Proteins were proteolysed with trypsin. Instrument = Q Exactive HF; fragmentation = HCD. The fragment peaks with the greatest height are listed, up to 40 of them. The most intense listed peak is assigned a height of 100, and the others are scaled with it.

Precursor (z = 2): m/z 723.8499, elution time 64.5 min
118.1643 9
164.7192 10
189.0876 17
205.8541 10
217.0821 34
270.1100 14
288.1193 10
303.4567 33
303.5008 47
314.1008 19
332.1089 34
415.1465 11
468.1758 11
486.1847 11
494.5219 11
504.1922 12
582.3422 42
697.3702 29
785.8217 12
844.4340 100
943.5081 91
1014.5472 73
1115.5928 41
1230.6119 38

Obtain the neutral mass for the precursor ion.
First m/z − 1.00728, then × 2: 1445.685 Da.

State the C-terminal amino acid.
R (arginine).

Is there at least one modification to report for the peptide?
No, none.

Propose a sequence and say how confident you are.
{"TDDTAVFDLFFR": "99%"}

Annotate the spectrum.
189.0876 (a2), 217.0821 (b2), 270.1100 (DTA-H2O internal), 288.1193 (DTA internal), 314.1008 (b3-H2O), 332.1089 (b3), 415.1465 (b4-H2O), 486.1847 (b5-H2O), 504.1922 (b5), 582.3422 (y4), 697.3702 (y5), 844.4340 (y6), 943.5081 (y7), 1014.5472 (y8), 1115.5928 (y9), 1230.6119 (y10)

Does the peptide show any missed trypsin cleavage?
No, none.